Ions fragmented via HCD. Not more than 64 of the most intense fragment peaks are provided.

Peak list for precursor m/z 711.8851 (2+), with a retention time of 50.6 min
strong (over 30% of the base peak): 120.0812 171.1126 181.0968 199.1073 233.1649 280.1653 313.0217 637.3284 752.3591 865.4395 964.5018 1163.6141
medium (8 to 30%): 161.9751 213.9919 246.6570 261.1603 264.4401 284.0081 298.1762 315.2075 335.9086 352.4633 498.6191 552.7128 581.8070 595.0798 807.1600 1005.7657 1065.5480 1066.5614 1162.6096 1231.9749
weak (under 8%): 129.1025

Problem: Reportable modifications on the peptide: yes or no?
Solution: No, none.

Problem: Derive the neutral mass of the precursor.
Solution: The m/z less the proton mass (1.00728), all multiplied by 2, is 1421.756 Da.

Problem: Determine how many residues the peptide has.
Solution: Residues: 13.

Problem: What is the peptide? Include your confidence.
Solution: FLPTVLDTGQGFK (confidence 0.99)

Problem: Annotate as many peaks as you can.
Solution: [(865.4395, "y8"), (964.5018, "y9"), (181.0968, "int PT-H2O"), (233.1649, "a2"), (637.3284, "y6"), (120.0812, "immonium F"), (752.3591, "y7"), (199.1073, "int PT"), (280.1653, "int PTV-H2O"), (171.1126, "int PT-CO"), (581.8070, "y11++"), (1065.5480, "y10"), (1162.6096, "y11"), (298.1762, "int PTV"), (261.1603, "b2"), (129.1025, "y1-H2O")]

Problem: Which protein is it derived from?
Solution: Transmembrane protein 168 (TMEM168, Q9H0V1), residues 681 to 693.

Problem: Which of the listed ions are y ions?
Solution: y6, y7, y8, y9, y10 and y11.